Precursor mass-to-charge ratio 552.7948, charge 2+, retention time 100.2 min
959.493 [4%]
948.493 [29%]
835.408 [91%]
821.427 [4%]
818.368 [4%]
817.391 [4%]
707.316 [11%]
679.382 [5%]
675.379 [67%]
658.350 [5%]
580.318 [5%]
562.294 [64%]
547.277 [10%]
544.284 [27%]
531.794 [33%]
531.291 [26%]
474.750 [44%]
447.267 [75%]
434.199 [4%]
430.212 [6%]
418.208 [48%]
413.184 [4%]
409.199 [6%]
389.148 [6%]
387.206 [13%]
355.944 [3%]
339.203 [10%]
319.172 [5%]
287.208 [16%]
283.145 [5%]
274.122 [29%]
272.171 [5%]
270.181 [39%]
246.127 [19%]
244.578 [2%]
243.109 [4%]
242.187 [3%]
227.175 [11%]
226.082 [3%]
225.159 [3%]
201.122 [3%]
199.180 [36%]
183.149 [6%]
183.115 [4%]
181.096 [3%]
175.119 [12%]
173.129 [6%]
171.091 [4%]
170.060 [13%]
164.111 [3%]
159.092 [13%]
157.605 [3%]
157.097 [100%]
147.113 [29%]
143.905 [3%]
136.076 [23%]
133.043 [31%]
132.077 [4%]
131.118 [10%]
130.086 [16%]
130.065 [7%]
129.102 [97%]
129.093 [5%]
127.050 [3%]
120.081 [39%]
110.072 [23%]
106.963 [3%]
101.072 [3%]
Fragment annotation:
* 147.113 = y1 +K
* 447.267 = y4 +GSR
* 562.294 = y5 +D
* 675.379 = y6 +L
* 835.408 = y7 +C[+57.0215]
* 418.208 = y7^2
* 948.493 = y8 +L
* 474.750 = y8^2
* 157.097 = b1 +[+43.0058]-L
* 270.181 = b2 +L
* 430.212 = b3 +C[+57.0215]
* 130.086 = y1-17
* 658.350 = y6-17
* 817.391 = y7-18
* 409.199 = y7-18^2
* 129.102 = a1
* 242.187 = a2
* 544.284 = p-17^2
* 246.127 = internal-LC[+57.0215]-28
* 274.122 = internal-LC[+57.0215]
* 387.206 = internal-LC[+57.0215]L
* 389.148 = internal-C[+57.0215]LD
* 133.043 = imm. C(cam)
First choice: [+43.0058]-LLC[+57.0215]LDGSRK (0.85)
PTMs: carbamylation on the N-terminus and carbamidomethylation on C3 | Precursor error: -0.6 ppm | Intensity explained: 68% | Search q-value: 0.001

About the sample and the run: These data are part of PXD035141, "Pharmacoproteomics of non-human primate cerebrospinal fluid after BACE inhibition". Species: Macaca mulatta. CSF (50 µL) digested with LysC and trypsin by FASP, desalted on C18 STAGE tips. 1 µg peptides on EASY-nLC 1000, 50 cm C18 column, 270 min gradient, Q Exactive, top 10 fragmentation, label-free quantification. Conditions of this sample: material: cerebrospinal fluid. Proteins were digested with trypsin. Note that the data were acquired on Q Exactive with HCD fragmentation.